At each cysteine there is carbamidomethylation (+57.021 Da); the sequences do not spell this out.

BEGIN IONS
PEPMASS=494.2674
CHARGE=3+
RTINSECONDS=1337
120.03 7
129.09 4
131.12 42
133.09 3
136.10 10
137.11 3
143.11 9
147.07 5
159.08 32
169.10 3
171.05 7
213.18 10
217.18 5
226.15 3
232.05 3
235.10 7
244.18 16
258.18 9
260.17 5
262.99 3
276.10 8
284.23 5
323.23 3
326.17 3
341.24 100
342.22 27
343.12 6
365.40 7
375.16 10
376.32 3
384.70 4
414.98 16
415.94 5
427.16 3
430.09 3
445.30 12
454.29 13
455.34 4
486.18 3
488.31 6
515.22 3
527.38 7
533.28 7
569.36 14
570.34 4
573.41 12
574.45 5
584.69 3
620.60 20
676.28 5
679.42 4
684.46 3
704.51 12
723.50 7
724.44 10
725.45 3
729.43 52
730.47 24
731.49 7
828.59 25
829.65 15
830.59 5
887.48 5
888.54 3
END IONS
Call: GSLRPGNDLDLAPR
Est. probability: 55%
Also possible: nothing close
Precursor neutral mass: 1479.780 Da
Peak assignments: 258.18: b3, 341.24: b7^2, 684.46: y6

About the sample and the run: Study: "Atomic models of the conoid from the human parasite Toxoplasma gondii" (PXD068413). This sample is of Toxoplasma gondii origin. Digestion of the proteins employed trypsin. The measurements were made on Orbitrap Eclipse. MS2 resolution: low (0.5 m/z tolerance).